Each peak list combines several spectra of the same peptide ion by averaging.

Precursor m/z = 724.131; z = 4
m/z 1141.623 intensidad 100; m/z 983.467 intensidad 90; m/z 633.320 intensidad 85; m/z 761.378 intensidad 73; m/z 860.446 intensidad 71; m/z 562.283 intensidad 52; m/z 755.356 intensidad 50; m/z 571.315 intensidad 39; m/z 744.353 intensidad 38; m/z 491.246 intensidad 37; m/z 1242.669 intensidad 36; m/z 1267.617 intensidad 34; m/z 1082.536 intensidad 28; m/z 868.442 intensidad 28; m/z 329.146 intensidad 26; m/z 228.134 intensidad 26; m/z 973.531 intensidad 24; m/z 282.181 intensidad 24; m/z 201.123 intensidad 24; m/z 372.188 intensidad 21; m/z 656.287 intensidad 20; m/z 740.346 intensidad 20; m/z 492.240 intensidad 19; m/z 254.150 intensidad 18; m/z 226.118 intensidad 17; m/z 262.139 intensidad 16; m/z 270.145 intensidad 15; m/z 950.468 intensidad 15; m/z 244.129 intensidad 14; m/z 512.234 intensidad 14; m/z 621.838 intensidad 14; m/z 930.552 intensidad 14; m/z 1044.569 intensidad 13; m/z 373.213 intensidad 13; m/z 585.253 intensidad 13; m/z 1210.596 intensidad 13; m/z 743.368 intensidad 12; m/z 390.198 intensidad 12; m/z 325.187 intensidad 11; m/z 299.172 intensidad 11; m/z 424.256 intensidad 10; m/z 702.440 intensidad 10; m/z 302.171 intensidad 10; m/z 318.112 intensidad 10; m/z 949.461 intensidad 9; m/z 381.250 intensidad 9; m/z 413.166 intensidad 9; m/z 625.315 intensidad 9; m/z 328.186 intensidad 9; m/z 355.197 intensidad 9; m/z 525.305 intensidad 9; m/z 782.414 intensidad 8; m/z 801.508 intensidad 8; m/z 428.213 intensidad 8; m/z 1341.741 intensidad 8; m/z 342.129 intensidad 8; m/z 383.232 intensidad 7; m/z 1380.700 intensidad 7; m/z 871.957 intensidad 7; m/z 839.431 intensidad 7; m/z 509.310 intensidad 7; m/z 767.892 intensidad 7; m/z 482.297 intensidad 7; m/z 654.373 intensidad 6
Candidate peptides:
- AAPAAAAAKDVN[+0.9840]VPDIGSDEVEVTEILVK (about even)
Explained peaks:
702.440	y6
801.508	y7
871.957	y16++
930.552	y8

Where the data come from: Biological source: Escherichia coli. The data were collected using HCD fragmentation.